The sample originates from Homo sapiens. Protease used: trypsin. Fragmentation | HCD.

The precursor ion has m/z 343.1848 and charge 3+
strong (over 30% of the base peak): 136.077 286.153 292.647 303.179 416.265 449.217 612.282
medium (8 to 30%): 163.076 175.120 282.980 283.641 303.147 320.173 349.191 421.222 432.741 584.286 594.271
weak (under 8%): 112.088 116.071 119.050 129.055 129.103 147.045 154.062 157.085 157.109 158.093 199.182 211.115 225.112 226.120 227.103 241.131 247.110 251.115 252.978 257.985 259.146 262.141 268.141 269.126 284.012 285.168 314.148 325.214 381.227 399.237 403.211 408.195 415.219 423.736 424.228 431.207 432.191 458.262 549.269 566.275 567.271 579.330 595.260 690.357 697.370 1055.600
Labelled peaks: {"175.120": "y1", "303.179": "y2", "416.265": "y3", "579.330": "y4", "432.741": "y6 2+", "320.173": "b2", "449.217": "b3", "225.112": "b3 2+", "612.282": "b4", "157.109": "y1-H2O", "158.093": "y1-NH3", "285.168": "y2-H2O", "286.153": "y2-NH3", "399.237": "y3-NH3", "690.357": "y5-H2O", "423.736": "y6-H2O 2+", "424.228": "y6-NH3 2+", "303.147": "b2-NH3", "431.207": "b3-H2O", "432.191": "b3-NH3", "594.271": "b4-H2O", "595.260": "b4-NH3", "421.222": "a3", "584.286": "a4", "112.088": "Imm-R-NH3", "136.077": "Imm-Y"}
Plausible peptides:
1. YREYLQR: 99%
Formula: C46H70N14O13; Calculated monoisotopic mass: 1026.5247 Da; Share of listed intensity explained: 76%; Bonds covered: 6 of 6; Observed mass: 1026.533 Da; Stretches of unproven order: none